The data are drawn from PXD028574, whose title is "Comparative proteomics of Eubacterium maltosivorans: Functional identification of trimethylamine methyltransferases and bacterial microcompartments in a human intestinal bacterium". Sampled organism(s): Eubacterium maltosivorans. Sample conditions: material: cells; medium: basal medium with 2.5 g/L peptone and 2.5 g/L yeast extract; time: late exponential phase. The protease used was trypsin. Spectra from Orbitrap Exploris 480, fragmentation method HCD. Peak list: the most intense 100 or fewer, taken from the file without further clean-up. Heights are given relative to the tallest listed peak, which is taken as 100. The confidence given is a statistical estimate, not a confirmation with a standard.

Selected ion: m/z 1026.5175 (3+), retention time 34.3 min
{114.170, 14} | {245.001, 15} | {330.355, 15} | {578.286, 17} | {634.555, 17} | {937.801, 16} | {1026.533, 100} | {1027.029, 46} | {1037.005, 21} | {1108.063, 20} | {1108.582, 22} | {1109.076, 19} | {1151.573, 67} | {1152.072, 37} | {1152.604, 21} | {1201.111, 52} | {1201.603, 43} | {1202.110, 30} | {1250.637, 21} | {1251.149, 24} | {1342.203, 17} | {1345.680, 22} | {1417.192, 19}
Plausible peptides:
1) VFTTEVVSYPEMVHIGPDKDFTPVIEK, probability 60%
Neutral mass: 3076.531 Da
Identified fragments:
b5 578.286
y19^2 1108.063
y20^2 1151.573
y20^2 isotope 1152.072
y21^2 1201.111
y21^2 isotope 1201.603
y21^2 2nd isotope 1202.110
y22^2 1250.637
y22^2 isotope 1251.149
y12 1345.680